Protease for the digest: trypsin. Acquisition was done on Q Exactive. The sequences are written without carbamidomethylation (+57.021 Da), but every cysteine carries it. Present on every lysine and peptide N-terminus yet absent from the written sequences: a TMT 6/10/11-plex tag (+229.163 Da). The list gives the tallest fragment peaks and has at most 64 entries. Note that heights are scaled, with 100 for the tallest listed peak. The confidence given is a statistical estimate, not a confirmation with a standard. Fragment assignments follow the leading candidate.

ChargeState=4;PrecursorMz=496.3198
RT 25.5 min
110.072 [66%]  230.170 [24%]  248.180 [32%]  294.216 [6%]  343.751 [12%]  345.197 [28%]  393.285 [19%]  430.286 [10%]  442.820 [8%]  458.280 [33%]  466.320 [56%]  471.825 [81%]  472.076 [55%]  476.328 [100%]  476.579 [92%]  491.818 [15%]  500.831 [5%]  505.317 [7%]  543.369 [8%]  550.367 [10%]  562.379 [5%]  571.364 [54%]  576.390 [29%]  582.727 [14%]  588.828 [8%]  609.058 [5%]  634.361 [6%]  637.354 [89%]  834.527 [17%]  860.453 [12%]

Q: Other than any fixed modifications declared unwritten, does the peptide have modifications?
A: Yes, the peptide has phosphorylation on S5.

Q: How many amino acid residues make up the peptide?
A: Residue count: 9.

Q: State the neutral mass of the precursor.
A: Neutral mass: 1981.250 Da; formula: (m/z − 1.00728) × 4.

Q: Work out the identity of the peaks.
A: y4++ (466.320), b1++ (294.216), b2++ (343.751), b3++ (393.285), b4++ (442.820), y5-H3PO4++ (500.831), y6-H3PO4++ (550.367), parent-H3PO4++++ (471.825), parent-H2O++++ (491.818), cleaved tag (230.170), parent-H3PO4++++ 13C (472.076)

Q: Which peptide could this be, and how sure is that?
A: KVVVS(+79.97)PTKK
Match probability: 98%

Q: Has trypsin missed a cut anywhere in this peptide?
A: 2 missed: after K1 and K8.